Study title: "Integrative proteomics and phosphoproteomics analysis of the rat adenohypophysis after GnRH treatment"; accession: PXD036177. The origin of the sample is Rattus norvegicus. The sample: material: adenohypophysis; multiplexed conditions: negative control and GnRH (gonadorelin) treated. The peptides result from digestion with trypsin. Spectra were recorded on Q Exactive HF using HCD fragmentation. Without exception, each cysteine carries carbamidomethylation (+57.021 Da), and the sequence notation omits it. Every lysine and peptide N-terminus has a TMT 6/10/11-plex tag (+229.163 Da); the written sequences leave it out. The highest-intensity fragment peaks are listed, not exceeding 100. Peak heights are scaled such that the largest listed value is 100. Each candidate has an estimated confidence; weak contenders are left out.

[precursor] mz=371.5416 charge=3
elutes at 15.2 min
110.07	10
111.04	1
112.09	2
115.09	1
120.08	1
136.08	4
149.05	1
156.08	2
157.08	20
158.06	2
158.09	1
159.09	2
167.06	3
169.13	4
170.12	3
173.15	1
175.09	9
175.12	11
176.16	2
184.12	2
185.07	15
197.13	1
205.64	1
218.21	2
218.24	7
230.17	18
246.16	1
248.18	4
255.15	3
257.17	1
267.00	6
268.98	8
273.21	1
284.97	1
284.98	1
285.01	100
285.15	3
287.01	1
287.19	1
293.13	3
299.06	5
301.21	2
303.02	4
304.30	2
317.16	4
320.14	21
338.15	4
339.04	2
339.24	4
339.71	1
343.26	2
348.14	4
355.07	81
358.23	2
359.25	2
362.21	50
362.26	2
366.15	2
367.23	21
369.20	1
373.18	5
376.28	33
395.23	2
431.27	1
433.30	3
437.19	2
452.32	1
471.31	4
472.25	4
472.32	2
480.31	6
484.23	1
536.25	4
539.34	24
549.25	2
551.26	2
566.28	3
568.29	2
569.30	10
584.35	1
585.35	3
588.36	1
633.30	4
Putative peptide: HLPVM(ox)DR - fairly confident, 90%
Modifications: oxidation on M5
Matched intensity: 19%
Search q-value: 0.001
Protein's organism: Rattus norvegicus
Neutral mass: 1111.603 Da
Residues whose order the peaks leave open: M5-D6
Interpreted peaks: {"y1": 175.12, "y3": 437.19, "y4": 536.25, "y5": 633.30, "y5 2+": 317.16, "b1": 367.23, "b1 2+": 184.12, "b2": 480.31, "y1-NH3": 158.09, "y3-CH4SO": 373.18, "y4-CH4SO": 472.25, "y5-CH4SO": 569.30, "y5-CH4SO 2+": 285.15, "a1": 339.24, "a2": 452.32, "imm(H)": 110.07, "imm(R-NH3)": 112.09, "cleaved tag": 230.17}